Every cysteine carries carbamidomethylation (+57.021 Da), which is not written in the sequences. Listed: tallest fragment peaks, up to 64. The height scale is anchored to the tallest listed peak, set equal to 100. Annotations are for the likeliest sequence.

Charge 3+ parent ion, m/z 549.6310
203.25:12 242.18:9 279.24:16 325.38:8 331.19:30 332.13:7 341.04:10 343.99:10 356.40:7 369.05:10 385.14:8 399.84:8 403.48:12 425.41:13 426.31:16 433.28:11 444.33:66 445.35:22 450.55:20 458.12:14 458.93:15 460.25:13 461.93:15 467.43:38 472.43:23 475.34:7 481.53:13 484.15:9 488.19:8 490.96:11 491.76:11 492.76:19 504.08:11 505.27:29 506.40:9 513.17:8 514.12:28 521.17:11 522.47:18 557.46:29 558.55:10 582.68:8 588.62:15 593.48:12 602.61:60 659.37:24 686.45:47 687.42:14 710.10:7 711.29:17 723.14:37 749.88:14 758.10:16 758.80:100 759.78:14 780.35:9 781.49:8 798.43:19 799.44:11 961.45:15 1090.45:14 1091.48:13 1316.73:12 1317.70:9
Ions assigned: b12++ = 758.80 | y4 = 444.33 | b9++ = 602.61 | y6 = 686.45 | b11++ = 723.14 | y3 = 331.19 | y5 = 557.46 | b7-H2O++ = 472.43 | y4 isotope = 445.35 | b6 = 798.43 | b5 = 711.29 | y4-H2O = 426.31 | y5++ = 279.24 | b7 = 961.45 | y6 isotope = 687.42 | b8 = 1090.45 | y7++ = 425.41 | b7++ = 481.53 | b10 = 1316.73 | y2 = 203.25 | b9-H2O++ = 593.48 | b6 isotope = 799.44 | y5 isotope = 558.55 | y6++ = 343.99 | b6-H2O = 780.35 | b10 isotope = 1317.70 | b3 = 385.14 | b6++ = 399.84 | b5++ = 356.40 | y11++ = 710.10
Match: DIRYYSYELLKAL
Assignment confidence: 99%
PTMs: none
Elemental formula: C78H119N17O22
Theoretical neutral mass: 1645.8716 Da
Bonds covered: 10 of 12
Organism: Schizosaccharomyces pombe

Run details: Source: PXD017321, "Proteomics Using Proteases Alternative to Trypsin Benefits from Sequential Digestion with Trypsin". This sample is of Schizosaccharomyces pombe OY26 origin. Conditions of this sample: strain: oy26; material: whole cell lysate; extract: in-gel digest with AspN. Digested with Asp-N. Tandem mass spectra were obtained on LTQ Orbitrap Elite by means of CID fragmentation. The fragment scans are low resolution (about ±0.5 m/z).